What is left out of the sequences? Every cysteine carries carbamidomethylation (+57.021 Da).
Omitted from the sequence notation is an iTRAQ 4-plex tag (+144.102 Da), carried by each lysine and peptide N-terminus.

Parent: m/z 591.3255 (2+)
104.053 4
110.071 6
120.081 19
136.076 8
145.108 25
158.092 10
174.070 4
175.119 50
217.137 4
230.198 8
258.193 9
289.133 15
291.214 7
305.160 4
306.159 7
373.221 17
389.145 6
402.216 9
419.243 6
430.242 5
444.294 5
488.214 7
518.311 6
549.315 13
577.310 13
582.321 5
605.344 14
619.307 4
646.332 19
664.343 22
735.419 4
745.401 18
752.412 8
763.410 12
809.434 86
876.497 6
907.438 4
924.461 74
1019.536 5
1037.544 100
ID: LDGFSVLMR
Confidence: firm, 99%
Precursor error: -2.7 ppm | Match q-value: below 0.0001 | Precursor neutral mass: 1180.636 Da | Residues the ladder does not order: none
Labelled peaks:
104.053 4 immonium M
110.071 6 unassigned
120.081 19 immonium F
136.076 8 unassigned
145.108 25 whole tag
158.092 10 y1-NH3
174.070 4 unassigned
175.119 50 y1
217.137 4 unassigned
230.198 8 a1
258.193 9 b1
289.133 15 y2-NH3
291.214 7 unassigned
305.160 4 unassigned
306.159 7 y2
373.221 17 b2
389.145 6 unassigned
402.216 9 y3-NH3
419.243 6 y3
430.242 5 b3
444.294 5 unassigned
488.214 7 unassigned
518.311 6 y4
549.315 13 a4
577.310 13 b4
582.321 5 p-H2O²⁺
605.344 14 y5
619.307 4 unassigned
646.332 19 b5-H2O
664.343 22 b5
735.419 4 a6
745.401 18 b6-H2O
752.412 8 y6
763.410 12 b6
809.434 86 y7
876.497 6 b7
907.438 4 y8-NH3
924.461 74 y8
1019.536 5 unassigned
1037.544 100 unassigned

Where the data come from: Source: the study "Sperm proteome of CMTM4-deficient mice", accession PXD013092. The sample under study is from Mus musculus. Sample details: material: sperm; itraq mix: Cmtm4 knockout and wild type. Digestion enzyme: trypsin. The mass spectrometer was Q Exactive.